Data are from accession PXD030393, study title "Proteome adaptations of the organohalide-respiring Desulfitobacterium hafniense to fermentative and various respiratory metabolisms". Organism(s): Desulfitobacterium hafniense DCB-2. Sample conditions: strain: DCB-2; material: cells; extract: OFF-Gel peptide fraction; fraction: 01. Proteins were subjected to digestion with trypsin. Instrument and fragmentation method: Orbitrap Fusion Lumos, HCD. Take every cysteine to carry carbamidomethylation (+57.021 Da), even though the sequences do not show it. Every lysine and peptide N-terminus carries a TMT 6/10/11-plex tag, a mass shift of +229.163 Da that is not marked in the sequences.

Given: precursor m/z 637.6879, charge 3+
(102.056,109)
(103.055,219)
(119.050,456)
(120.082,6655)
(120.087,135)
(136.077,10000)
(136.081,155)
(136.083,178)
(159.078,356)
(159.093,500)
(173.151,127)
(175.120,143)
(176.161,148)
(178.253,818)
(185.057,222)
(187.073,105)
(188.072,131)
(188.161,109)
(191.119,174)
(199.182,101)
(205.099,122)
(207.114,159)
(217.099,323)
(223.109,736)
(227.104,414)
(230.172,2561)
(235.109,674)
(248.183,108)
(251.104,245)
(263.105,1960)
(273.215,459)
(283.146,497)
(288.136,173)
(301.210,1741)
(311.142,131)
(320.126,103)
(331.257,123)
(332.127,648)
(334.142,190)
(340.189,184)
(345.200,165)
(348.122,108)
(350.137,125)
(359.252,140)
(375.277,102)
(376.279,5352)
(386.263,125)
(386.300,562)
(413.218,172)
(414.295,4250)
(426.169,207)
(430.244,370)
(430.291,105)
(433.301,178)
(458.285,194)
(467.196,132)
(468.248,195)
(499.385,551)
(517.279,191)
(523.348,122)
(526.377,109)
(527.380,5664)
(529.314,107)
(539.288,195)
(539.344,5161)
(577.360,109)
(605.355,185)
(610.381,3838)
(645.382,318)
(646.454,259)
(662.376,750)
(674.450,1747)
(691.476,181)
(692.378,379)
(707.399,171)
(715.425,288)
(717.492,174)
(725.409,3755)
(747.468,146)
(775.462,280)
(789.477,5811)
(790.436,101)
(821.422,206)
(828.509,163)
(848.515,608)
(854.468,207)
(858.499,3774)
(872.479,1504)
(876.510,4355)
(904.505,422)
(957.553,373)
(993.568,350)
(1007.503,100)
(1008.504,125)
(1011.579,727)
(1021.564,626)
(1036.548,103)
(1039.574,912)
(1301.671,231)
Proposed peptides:
1) ALIFDSYFDAYK (99%)
Modified residues: only the fixed ones; Molecular formula: C87[13C]8H137N15[15N]2O24; Calculated monoisotopic mass: 1910.0231 Da; Bond coverage: 11 of 11; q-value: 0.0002; Protein: Elongation factor 4 (lepA, B8FUP2); Organism: Desulfitobacterium hafniense; Neutral mass: 1910.042 Da; Order not fixed by the main ion series: none
Labelled peaks: 376.279 is y1 +K; 539.344 is y2 +Y; 610.381 is y3 +A; 725.409 is y4 +D; 872.479 is y5 +F; 301.210 is b1 +A; 414.295 is b2 +L; 527.380 is b3 +I; 674.450 is b4 +F; 789.477 is b5 +D; 876.510 is b6 +S; 1039.574 is b7 +Y; 1301.671 is b9 +FD; 359.252 is y1-NH3; 707.399 is y4-H2O; 854.468 is y5-H2O; 858.499 is b6-H2O; 1021.564 is b7-H2O; 273.215 is a1; 386.300 is a2; 499.385 is a3; 646.454 is a4; 848.515 is a6; 1011.579 is a7; 159.078 is int. DA-CO; 187.073 is int. DA; 207.114 is int. AY-CO; 223.109 is int. SY-CO; 235.109 is int. AY; 251.104 is int. SY; 263.105 is int. FD; 283.146 is int. YF-CO; 311.142 is int. YF; 332.127 is int. FDS-H2O; 334.142 is int. FDA; 350.137 is int. FDS; 426.169 is int. YFD; 120.082 is Imm-F; 136.077 is Imm-Y; 230.172 is cleaved tag